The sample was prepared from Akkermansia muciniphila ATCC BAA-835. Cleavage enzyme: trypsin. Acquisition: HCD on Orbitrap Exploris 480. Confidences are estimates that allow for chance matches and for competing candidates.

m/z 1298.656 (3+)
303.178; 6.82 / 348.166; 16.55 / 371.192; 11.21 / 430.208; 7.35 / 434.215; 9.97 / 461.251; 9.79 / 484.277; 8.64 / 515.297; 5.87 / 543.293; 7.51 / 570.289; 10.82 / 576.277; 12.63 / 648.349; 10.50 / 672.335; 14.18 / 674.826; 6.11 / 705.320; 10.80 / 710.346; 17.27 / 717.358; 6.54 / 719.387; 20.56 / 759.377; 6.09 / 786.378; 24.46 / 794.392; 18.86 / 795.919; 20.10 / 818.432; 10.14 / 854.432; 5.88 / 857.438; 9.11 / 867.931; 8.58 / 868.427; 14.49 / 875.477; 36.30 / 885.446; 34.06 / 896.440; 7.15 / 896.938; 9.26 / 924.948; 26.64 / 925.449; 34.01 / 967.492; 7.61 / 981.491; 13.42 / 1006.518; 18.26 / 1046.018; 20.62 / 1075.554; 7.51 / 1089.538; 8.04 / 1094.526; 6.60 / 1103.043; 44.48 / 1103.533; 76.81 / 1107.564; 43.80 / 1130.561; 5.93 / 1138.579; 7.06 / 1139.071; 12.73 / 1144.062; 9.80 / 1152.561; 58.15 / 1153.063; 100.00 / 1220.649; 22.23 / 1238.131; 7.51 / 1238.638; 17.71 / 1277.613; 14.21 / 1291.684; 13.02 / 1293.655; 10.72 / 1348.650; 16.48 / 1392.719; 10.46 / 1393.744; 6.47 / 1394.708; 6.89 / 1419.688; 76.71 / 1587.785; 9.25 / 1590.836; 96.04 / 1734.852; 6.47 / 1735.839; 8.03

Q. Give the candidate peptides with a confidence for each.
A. [Gln->pyro-Glu]-QVHLDELTRSDAAPAFGGIENVPTTAITMGVATIMGAR
Confidence: confident, 99%

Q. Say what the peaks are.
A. y3 303.18, y4 434.22, y6 648.35, y7 719.39, y9 875.48, y10 1006.52, y11 1107.56, y12 1220.65, y13 1291.68, y16 1590.84, y16++ 795.92, y25++ 1238.13, b3 348.17, b4 461.25, b5 576.28, b6 705.32, b9 1075.55, b11 1277.61, b12 1348.65, b12++ 674.83, b13 1419.69, b13++ 710.35, b15 1587.79, b15++ 794.39, b16 1734.85, b16++ 867.93, b17++ 896.44, b18++ 924.95, b19++ 981.49, b20++ 1046.02, b22++ 1152.56, b21-NH3++ 1094.53, b22-NH3++ 1144.06, int(PTTA) 371.19, int(RSDA) 430.21, int(PTTAI) 484.28, int(PAFGGI) 543.29, b16++ iso1 868.43, b17++ iso1 896.94, b18++ iso1 925.45, b22++ iso1 1153.06, y25++ iso1 1238.64

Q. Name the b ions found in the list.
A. b3, b4, b5, b6, b9, b11, b12, b13, b15, b16, b17, b18, b19, b20 and b22.

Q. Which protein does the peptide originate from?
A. Glucosamine-6-phosphate deaminase (nagB, B2UN29), residues 216 to 253.